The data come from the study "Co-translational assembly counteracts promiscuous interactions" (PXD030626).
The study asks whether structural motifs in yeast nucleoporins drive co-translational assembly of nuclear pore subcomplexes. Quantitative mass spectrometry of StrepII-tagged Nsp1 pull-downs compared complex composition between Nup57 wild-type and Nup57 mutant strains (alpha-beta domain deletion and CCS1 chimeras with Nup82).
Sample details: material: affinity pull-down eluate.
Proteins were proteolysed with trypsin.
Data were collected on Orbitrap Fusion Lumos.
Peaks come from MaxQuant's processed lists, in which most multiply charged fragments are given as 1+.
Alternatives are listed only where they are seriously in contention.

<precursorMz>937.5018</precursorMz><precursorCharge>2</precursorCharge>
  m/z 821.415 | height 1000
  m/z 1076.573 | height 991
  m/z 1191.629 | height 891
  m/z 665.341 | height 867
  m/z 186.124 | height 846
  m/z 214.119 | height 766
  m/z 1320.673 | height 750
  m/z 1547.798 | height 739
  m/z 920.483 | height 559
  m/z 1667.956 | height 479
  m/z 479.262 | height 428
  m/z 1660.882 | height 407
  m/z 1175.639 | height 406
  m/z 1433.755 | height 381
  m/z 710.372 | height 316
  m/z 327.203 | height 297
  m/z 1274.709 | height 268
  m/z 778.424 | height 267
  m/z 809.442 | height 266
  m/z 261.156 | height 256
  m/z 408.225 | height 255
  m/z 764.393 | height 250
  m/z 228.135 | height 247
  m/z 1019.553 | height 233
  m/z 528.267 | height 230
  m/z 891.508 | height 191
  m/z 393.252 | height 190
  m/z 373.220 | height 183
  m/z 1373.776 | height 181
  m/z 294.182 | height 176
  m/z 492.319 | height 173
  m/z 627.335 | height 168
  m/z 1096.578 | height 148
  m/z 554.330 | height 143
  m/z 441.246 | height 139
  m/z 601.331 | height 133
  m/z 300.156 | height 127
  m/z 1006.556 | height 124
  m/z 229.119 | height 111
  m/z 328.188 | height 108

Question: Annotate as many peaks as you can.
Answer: 186.124 a2 | 214.119 b2 | 228.135 IN internal | 261.156 y2 | 327.203 b3 | 408.225 y3 | 441.246 b4 | 479.262 y4 | 554.330 b5 | 665.341 y5 | 778.424 y6 | 891.508 y7 | 1096.578 b9 | 1191.629 y9 | 1320.673 y10 | 1433.755 y11 | 1547.798 y12 | 1660.882 y13

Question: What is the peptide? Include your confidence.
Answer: NVINLEWNLIWAFNK (confident, 99%)

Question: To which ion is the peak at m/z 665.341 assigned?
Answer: m/z 665.341 is identified as y5, representing the last 5 residues (WAFNK), charge 1+.

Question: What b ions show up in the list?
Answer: b2, b3, b4, b5 and b9.

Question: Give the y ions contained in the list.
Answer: y2, y3, y4, y5, y6, y7, y9, y10, y11, y12 and y13.